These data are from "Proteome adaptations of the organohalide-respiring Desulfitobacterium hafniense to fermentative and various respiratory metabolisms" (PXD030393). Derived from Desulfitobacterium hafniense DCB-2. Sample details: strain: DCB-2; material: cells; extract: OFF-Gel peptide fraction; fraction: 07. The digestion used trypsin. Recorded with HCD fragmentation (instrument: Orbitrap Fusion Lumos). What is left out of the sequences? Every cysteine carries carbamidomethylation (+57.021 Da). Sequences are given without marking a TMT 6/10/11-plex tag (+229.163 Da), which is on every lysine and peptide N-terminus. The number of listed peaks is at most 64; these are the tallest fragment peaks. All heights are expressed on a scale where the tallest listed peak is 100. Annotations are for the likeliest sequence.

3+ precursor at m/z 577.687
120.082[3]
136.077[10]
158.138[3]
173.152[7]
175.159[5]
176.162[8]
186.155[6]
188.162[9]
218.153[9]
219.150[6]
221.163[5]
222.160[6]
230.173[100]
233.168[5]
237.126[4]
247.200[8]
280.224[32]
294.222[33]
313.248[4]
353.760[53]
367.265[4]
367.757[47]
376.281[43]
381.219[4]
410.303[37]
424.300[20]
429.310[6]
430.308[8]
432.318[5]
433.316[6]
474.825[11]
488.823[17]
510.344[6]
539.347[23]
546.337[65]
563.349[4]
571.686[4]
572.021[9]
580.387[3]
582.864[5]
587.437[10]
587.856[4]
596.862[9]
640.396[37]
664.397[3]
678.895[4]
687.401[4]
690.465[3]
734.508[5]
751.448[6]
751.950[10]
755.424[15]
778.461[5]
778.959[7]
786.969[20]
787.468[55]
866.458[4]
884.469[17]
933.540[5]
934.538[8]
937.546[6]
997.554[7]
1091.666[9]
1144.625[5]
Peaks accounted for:
| m/z | ion |
|---|---|
| 376.28 | y1 +K |
| 539.35 | y2 +Y |
| 640.40 | y3 +T |
| 755.42 | y4 +D |
| 884.47 | y5 +E |
| 997.55 | y6 +I |
| 1144.63 | y7 +F |
| 587.44 | b1 +K |
| 294.22 | b1(2+) |
| 734.51 | b2 +F |
| 367.76 | b2(2+) |
| 424.30 | b3(2+) +I |
| 488.82 | b4(2+) +E |
| 1091.67 | b5 +D |
| 546.34 | b5(2+) |
| 596.86 | b6(2+) +T |
| 866.46 | y5-H2O |
| 587.86 | b6-H2O(2+) |
| 571.69 | precursor-H2O(3+) |
| 120.08 | immonium F |
| 136.08 | immonium Y |
| 230.17 | intact tag |
Candidate: KFIEDTYK 0.99
Modifications: only the fixed ones; Chemical formula: C73[13C]12H134N13[15N]3O21; Monoisotopic mass: 1730.0223 Da; Matched intensity: 54%; Backbone bonds with an ion: 7 of 7; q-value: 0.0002; From protein: Lipoprotein (Dhaf_1485, B8FP12); Protein positions: 267-274; Residues whose order the peaks leave open: none